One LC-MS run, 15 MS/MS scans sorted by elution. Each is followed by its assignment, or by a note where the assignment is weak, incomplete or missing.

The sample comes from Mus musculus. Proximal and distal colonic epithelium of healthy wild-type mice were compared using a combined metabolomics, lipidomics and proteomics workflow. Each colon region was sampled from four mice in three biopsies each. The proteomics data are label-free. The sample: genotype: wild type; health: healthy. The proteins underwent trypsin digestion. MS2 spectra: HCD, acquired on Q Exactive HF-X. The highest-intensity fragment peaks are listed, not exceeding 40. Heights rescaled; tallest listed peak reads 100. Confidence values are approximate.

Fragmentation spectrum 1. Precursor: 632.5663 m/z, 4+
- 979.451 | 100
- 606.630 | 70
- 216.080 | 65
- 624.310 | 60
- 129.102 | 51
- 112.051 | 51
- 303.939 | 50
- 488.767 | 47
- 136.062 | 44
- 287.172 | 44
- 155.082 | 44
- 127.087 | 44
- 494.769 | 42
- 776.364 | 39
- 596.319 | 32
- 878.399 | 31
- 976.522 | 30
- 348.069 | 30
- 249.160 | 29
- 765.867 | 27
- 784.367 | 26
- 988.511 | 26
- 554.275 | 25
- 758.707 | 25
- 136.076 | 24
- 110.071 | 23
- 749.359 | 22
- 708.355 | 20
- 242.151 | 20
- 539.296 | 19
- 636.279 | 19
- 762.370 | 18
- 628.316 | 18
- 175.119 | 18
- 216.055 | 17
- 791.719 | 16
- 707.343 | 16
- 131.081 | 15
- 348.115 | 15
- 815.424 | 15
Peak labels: y(1) +R 175.119; y(5) 539.296; y(6) +G 596.319; y(10) 976.522; y(10)++ 488.767; y(15)++ 708.355; y(16)++ +D 765.867; y(22)+++ 707.343; y(24)+++ +GP 758.707; y(25)+++ +V 791.719; b(2) +GP 155.082; b(17)++ 776.364; a(2) 127.087; precursor-NH3++++ 628.316; immonium H 110.071
Putative peptide: GPVGPHGPP(+15.99)GKDGTSGHP(+15.99)GPIGP(+15.99)PGPR
Confidence in the match: speculative, 20%
Not ruled out: GPVGPHGP(+15.99)PGKDGTSGHP(+15.99)GPIGPP(+15.99)GPR, speculative, 15%

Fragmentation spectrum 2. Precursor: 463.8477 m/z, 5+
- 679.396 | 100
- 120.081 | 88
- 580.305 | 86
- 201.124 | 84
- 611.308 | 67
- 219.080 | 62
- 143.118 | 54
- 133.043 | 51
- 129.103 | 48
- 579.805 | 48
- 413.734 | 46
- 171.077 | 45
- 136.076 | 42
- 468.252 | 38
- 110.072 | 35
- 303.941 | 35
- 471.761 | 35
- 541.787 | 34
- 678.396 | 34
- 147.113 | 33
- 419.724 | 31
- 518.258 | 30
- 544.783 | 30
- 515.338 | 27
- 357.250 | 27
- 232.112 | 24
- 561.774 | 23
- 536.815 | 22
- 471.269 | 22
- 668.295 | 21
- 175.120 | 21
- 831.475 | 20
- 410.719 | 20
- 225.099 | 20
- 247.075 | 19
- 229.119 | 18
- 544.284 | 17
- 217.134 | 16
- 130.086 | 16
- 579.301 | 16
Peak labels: y(1) +K 147.113; y(3) +PL 357.250; y(7) 831.475; y(9)++ +LQ 536.815; b(2) +HS 225.099; b(8)++ 419.724; b(9)++ +P 468.252; b(10)++ +F 541.787; y(1)-H2O 129.103; y(1)-NH3 130.086; y(8)-H2O++ 471.269; y(8)-NH3++ 471.761; b(8)-H2O++ 410.719; immonium H 110.072; immonium F 120.081; immonium C(cam) 133.043
Putative peptide: HSIGDTKVPFC(+57.02)LQSC(+57.02)VKPLK picked at isotope +1
Confidence in the match: good, 90%

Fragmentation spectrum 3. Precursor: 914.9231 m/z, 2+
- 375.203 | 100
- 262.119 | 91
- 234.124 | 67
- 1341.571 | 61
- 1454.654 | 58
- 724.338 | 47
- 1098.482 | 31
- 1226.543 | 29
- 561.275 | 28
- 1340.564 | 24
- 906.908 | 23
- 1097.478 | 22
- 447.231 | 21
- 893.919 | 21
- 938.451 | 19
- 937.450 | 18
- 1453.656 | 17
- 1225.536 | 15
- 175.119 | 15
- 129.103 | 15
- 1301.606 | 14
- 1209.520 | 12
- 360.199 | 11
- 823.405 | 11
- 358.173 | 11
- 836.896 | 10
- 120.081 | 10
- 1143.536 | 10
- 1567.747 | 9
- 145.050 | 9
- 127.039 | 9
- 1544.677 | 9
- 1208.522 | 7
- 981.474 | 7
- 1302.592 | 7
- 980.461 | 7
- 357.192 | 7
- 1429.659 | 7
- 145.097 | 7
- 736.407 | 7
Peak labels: y(1) +R 175.119; y(3) +GQ 360.199; y(4) +S 447.231; y(5) +N 561.275; y(6) +Y 724.338; y(7) +V 823.405; y(8) +N 937.450; y(9) +C(+57.02) 1097.478; y(10) +Q 1225.536; y(11) +D 1340.564; y(12) +L 1453.656; b(2) +NF 262.119; b(3) +I 375.203; y(10)-NH3 1208.522; b(3)-H2O 357.192; b(3)-NH3 358.173; a(2) 234.124; immonium F 120.081; y(8) M+1 938.451; y(9) M+1 1098.482; y(10)-NH3 M+1 1209.520; y(10) M+1 1226.543; y(11) M+1 1341.571; y(12) M+1 1454.654
Putative peptide: NFILDQC(+57.02)NVYNSGQR picked at isotope +1
Confidence in the match: good, 85%

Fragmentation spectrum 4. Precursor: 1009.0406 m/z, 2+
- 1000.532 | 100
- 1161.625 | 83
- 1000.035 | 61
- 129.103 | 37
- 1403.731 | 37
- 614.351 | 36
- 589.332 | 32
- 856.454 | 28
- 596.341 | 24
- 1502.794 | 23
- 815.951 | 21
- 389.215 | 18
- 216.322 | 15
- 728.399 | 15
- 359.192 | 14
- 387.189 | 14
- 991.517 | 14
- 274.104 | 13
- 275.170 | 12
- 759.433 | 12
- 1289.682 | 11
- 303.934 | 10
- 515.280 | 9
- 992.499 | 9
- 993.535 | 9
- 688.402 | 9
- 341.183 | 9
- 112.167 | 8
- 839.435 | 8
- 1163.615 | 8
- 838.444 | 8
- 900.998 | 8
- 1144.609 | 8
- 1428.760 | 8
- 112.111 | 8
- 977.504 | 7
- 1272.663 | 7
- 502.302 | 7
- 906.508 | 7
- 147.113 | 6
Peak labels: y(1) +K 147.113; y(3) +GA 275.170; y(4) +N 389.215; y(5) +L 502.302; y(6) +S 589.332; y(7) +V 688.402; y(8) +A 759.433; y(9) +F 906.508; y(10) +S 993.535; y(12) +PA 1161.625; y(13) +Q 1289.682; y(14) +N 1403.731; y(15) +V 1502.794; y(16)++ +K 815.951; y(18)++ +GL 900.998; b(3) +ESG 274.104; b(4) +L 387.189; b(5) +K 515.280; b(6) +V 614.351; b(7) +N 728.399; b(8) +Q 856.454; b(14) 1428.760; y(1)-H2O 129.103; y(12)-NH3 1144.609; y(13)-NH3 1272.663; b(6)-H2O 596.341; b(8)-H2O 838.444; b(8)-NH3 839.435; a(4) 359.192; precursor-H2O++ 1000.035; precursor-NH3++ 1000.532
Putative peptide: ESGLKVNQPASFAVSLNGAK
Confidence in the match: firm, 99%

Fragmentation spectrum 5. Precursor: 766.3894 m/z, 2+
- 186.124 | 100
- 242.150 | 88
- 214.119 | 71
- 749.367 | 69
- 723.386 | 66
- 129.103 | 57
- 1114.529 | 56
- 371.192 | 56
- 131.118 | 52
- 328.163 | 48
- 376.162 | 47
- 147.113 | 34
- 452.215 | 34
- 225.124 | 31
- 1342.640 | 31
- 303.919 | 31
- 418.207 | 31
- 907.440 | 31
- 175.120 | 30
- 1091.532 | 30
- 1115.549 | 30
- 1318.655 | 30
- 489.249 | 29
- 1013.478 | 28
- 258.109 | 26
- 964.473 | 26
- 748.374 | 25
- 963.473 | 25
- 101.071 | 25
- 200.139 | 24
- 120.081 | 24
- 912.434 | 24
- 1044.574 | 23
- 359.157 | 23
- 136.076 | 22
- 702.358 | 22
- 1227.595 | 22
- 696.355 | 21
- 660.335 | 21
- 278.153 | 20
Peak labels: y(1) +K 147.113; y(3) +SW(+31.99) 452.215; y(5) +HI 702.358; y(7) +NF 963.473; y(8) +Q 1091.532; y(10) +NI 1318.655; b(2) +NV 214.119; b(3) +N 328.163; y(1)-H2O 129.103; a(2) 186.124; immonium Q 101.071; immonium F 120.081; y(7) M+1 964.473
Putative peptide: NVNIQNFHISW(+31.99)K
Confidence in the match: good, 90%

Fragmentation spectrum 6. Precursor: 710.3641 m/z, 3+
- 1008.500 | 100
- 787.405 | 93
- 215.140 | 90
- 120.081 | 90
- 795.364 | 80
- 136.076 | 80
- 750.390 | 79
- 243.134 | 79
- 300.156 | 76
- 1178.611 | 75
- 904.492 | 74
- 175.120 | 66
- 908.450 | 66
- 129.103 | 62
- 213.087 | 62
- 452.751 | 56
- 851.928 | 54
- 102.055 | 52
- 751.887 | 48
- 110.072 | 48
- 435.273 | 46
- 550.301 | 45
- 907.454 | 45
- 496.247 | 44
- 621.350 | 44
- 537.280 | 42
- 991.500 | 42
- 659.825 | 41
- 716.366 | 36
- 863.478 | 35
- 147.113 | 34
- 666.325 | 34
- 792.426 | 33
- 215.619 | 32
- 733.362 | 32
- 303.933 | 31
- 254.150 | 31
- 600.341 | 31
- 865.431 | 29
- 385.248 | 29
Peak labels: y(1) +R 175.120; y(4) +QFK(+43.01) 621.350; y(5) +E 750.390; y(6) +L 863.478; b(5) 537.280; b(6) +E 666.325; b(7) +E 795.364; b(8) +L 908.450; y(5)-NH3 733.362; b(9)-H2O++ 496.247; int AVE 300.156; immonium E 102.055; immonium H 110.072; immonium F 120.081
Putative peptide: HTQAVEELTEQLEQFK(+43.01)R
Confidence in the match: good, 90%

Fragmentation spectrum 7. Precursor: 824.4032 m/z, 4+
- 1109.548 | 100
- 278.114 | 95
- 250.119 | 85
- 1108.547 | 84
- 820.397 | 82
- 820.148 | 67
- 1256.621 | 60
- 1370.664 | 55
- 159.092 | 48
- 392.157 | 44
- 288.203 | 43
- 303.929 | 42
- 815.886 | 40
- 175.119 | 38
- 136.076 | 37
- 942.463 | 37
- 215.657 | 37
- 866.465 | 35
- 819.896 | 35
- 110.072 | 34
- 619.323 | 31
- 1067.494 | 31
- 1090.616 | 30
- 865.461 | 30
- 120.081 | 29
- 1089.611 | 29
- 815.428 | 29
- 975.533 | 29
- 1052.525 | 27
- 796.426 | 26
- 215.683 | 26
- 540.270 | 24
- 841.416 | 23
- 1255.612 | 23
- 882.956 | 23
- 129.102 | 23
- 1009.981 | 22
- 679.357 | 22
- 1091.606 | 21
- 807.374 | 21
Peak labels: y(1) +R 175.119; y(2) +L 288.203; y(6) 841.416; y(7) +T 942.463; y(8)++ +H 540.270; y(15)++ 1009.981; y(16)++ +D 1067.494; b(9) 975.533; b(18)++ 1108.547; precursor-H2O++++ 819.896; precursor-NH3++++ 820.148; immonium H 110.072; immonium F 120.081; immonium Y 136.076; immonium W 159.092; precursor-NH3++++ M+1 820.397
Putative peptide: PIEHGIITNWDDMEKIWHHTFYNELR
Confidence in the match: good, 90%

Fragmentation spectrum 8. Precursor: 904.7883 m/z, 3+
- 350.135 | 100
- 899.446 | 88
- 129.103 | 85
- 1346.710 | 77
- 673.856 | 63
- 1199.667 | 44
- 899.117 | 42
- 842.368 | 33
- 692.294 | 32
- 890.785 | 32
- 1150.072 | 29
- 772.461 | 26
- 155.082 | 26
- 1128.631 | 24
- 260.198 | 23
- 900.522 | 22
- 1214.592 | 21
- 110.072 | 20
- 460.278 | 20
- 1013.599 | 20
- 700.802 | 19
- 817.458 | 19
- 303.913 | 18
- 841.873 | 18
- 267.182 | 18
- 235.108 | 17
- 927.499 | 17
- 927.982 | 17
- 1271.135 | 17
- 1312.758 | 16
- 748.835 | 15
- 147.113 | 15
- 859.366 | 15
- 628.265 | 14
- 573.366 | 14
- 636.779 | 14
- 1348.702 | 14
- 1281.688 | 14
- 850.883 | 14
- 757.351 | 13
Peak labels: y(1) +K 147.113; y(2) +L 260.198; y(4) +AE 460.278; y(5) +I 573.366; y(7) +AQ 772.461; y(8) +Q 900.522; y(9) +L 1013.599; y(10) +D 1128.631; y(11) +A 1199.667; y(12) +I 1312.758; y(16)++ 927.499; y(21)++ 1150.072; y(22)++ +E 1214.592; y(23)++ +L 1271.135; b(8) 859.366; b(11)++ +FHE 636.779; b(12)++ +Q 700.802; b(13)++ +I 757.351; y(1)-H2O 129.103; b(2)-H2O 267.182; b(8)-NH3 842.368; b(11)-NH3++ 628.265; b(12)-NH3++ 692.294; b(13)-NH3++ 748.835; b(15)-NH3++ 841.873; precursor-NH3+++ 899.117; int SDF 350.135; immonium H 110.072; precursor-NH3+++ M+1 899.446
Putative peptide: (+43.01)-KLEGDASDFHEQIADLQAQIAELK
Confidence in the match: fair, 70%
Not ruled out: K(+43.01)LEGDASDFHEQIADLQAQIAELK, speculative, 15%

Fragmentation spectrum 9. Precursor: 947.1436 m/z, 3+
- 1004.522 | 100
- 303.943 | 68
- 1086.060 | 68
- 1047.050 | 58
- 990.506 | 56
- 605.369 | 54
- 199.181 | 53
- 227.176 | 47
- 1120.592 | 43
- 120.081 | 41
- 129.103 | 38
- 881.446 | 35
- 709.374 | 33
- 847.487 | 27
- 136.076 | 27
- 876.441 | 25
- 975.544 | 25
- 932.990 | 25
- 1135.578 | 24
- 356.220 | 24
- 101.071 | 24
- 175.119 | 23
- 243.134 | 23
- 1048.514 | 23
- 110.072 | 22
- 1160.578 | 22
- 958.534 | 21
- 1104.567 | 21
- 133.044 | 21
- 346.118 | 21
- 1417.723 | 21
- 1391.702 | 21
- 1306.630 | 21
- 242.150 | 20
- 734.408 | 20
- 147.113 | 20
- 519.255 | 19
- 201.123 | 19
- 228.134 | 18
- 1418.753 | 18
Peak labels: y(1) +R 175.119; y(7) 881.446; y(14)++ 876.441; y(15)++ +L 932.990; y(16)++ +N(+0.98) 990.506; y(17)++ +L 1047.050; y(18)++ +F 1120.592; y(23)++ 1391.702; immonium Q 101.071; immonium F 120.081; immonium C(cam) 133.044; immonium Y 136.076
Putative peptide: GDLENAFLN(+0.98)LVQC(+57.02)IQNKPLYFADR
Confidence in the match: good, 85%

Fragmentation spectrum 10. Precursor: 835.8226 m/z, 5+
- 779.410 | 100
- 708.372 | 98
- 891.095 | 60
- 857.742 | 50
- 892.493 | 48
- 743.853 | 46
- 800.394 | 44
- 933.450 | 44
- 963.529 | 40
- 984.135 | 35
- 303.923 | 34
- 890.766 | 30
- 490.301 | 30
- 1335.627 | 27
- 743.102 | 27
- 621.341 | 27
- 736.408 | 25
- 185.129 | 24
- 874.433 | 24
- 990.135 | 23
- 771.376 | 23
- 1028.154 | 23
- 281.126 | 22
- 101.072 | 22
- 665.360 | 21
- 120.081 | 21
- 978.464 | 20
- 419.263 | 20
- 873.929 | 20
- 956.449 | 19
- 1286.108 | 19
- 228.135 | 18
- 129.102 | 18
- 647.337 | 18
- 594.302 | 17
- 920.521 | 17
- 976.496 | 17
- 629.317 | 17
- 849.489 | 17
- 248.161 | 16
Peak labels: y(2) +TK 248.161; y(3) +K(+43.01) 419.263; y(4) +A 490.301; y(5) +M 621.341; y(6) +S 708.372; y(7) +A 779.410; y(8) +L 892.493; y(9) +A 963.529; b(11)++ 629.317; b(13)++ +ND 743.853; b(14)++ +L 800.394; b(15)++ +F 873.929; b(22)++ 1286.108; b(22)+++ 857.742; b(23)++ +V 1335.627; b(23)+++ 890.766; b(24)+++ +Q 933.450; y(1)-H2O 129.102; int LA 185.129; int QV 228.135; immonium Q 101.072; immonium F 120.081; b(15)++ M+1 874.433; b(23)+++ M+1 891.095
Putative peptide: YGVKPHDIFEANDLFENTNHTQVQSTLLALASMAK(+43.01)TK
Confidence in the match: tentative, 40%

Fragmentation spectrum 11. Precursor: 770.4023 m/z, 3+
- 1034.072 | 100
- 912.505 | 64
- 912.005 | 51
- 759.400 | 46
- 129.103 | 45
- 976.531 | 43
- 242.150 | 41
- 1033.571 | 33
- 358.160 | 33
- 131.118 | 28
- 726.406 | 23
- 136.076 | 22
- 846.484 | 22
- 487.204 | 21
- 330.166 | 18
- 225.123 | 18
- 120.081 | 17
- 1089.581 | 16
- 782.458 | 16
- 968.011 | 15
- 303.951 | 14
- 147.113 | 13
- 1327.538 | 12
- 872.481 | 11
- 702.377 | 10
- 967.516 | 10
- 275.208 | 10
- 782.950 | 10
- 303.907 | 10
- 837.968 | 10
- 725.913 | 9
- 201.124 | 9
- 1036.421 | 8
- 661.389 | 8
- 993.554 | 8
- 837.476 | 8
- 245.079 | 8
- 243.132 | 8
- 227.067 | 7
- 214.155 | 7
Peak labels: y(1) +K 147.113; y(2) +K 275.208; y(8) 993.554; y(11)++ +SLK 661.389; y(12)++ +E 725.913; y(13)++ +I 782.458; y(14)++ +Q 846.484; y(15)++ +M 912.005; y(16)++ +E 976.531; b(2) +(+27.99)-TD 245.079; b(3) +L 358.160; b(4) +E 487.204; y(1)-H2O 129.103; y(14)-H2O++ 837.476; y(14)-NH3++ 837.968; y(16)-H2O++ 967.516; y(16)-NH3++ 968.011; b(2)-H2O 227.067; a(3) 330.166; immonium Y 136.076; y(15)++ M+1 912.505
Putative peptide: (+27.99)-TDLEMQIESLKEELAYLKK
Confidence in the match: good, 85%

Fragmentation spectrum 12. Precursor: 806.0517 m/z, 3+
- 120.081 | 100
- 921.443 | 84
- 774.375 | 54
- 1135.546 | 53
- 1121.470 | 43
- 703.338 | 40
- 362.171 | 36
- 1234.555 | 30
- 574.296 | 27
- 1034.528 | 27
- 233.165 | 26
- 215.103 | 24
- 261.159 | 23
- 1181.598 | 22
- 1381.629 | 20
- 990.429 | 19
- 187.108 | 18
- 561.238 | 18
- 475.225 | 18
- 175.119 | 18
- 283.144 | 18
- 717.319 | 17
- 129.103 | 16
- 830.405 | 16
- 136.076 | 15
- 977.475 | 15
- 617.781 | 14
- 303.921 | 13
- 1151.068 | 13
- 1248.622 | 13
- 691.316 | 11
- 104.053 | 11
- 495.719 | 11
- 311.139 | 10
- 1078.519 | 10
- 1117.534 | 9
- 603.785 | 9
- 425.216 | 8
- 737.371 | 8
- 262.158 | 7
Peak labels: y(1) +R 175.119; y(4) +NAD 475.225; y(5) +V 574.296; y(6) +E 703.338; y(7) +A 774.375; y(8) +F 921.443; y(9) +I 1034.528; y(10) +F 1181.598; b(9) 990.429; b(9)++ 495.719; b(10) +M 1121.470; b(10)++ 561.238; b(11) +I 1234.555; b(11)++ 617.781; b(12) +F 1381.629; b(12)++ 691.316; int DV-CO 187.108; int DV 215.103; int IF-CO 233.165; int IF 261.159; immonium M 104.053; immonium F 120.081
Putative peptide: AGDVDRNFDMIFIFAEVNADR picked at isotope +1
Confidence in the match: firm, 99%

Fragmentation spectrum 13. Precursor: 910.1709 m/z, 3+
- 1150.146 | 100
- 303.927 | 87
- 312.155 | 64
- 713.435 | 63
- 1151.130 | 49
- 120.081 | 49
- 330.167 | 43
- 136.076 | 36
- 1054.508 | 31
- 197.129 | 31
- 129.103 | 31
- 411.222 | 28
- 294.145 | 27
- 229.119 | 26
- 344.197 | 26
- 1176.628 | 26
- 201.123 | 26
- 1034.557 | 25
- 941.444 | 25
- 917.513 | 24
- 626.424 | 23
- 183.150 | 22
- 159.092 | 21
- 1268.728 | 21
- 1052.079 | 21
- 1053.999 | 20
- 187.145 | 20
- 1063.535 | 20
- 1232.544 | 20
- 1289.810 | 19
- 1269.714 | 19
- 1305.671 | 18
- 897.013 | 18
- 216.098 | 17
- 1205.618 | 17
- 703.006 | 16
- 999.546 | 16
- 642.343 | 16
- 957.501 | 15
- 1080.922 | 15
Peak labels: y(3)++ +LLK 187.145; y(6) +PVG 626.424; y(11) 1268.728; y(16)++ 897.013; y(18)++ +FY 1052.079; y(20)++ +PV 1150.146; b(2) +EV 229.119; b(3) +T 330.167; y(1)-H2O 129.103; b(3)-H2O 312.155; b(4)-H2O 411.222; a(2) 201.123; int VP 197.129; int PVF 344.197; immonium F 120.081; immonium Y 136.076; immonium W 159.092
Putative peptide: EVTVPVFYPAEKVWVEVEPVGLLK picked at isotope +1
Confidence in the match: good, 90%

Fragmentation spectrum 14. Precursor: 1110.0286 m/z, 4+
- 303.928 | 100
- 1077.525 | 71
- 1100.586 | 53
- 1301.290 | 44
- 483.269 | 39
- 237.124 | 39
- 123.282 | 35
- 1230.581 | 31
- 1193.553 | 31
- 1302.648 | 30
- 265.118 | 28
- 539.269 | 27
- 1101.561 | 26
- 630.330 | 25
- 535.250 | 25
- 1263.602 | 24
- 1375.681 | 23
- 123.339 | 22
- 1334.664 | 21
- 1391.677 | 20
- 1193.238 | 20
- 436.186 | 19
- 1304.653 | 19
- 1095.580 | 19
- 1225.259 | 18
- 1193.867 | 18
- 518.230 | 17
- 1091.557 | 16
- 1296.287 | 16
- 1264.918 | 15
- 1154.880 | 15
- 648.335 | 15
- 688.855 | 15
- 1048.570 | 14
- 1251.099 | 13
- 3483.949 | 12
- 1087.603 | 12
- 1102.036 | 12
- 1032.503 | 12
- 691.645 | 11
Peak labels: y(4) 483.269; y(9) 1077.525; y(9)++ 539.269; y(11) +NL 1304.653; y(12) +A 1375.681; y(31)+++ 1230.581; y(32)+++ +V 1263.602; y(33)+++ +L 1301.290; b(2) +TY 265.118; b(4) +GN 436.186; b(5) +V 535.250; b(6) +L 648.335; y(20)-NH3++ 1193.553; b(5)-NH3 518.230; b(6)-H2O 630.330; a(2) 237.124
Putative peptide: TYGNVLVLDGVIQC(+57.02)TERDEFSYQEMIANLPLC(+57.02)SHPNPR picked at isotope +1
Confidence in the match: speculative, 20%
Not ruled out: TYGNVLVLDGVIQ(+0.98)C(+57.02)TERDEFSYQEMIANLPLC(+57.02)SHPNPR, speculative, 15%; TYGNVLVLDGVIQC(+57.02)TERDEFSYQ(+0.98)EMIANLPLC(+57.02)SHPNPR, speculative, 15%

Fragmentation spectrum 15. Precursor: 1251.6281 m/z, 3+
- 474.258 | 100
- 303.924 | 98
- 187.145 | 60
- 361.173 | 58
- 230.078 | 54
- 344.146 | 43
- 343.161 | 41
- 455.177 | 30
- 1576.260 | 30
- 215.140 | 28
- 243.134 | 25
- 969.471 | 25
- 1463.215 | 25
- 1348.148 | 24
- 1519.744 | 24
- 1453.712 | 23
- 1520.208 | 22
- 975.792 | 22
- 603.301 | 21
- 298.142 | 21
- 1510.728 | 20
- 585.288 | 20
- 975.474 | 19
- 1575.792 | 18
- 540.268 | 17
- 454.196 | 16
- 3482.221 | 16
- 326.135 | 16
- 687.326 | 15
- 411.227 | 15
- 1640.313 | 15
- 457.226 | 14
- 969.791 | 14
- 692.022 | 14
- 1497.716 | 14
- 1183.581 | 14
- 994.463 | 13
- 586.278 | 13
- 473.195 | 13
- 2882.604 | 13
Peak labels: y(3) +NN(+0.98)L 361.173; y(4) +L 474.258; y(5) +E 603.301; b(2) +TI 215.140; b(6) 687.326; b(18)++ 994.463; b(21)++ +IHQ 1183.581; b(24)++ +TLD 1348.148; b(28)++ 1575.792; b(29)++ +E 1640.313; y(3)-H2O 343.161; y(3)-NH3 344.146; y(4)-NH3 457.226; y(5)-H2O 585.288; y(5)-NH3 586.278; b(5)-H2O 540.268; b(26)-H2O++ 1453.712; b(27)-NH3++ 1510.728; a(2) 187.145; int NN(+0.98) 230.078; int LE 243.134
Putative peptide: TIDDLEETLASAKEENVEIHQTLDQTLLELNN(+0.98)L
Confidence in the match: fair, 70%
Not ruled out: TIDDLEETLASAKEENVEIHQTLDQTLLELN(+0.98)NL, speculative, 20%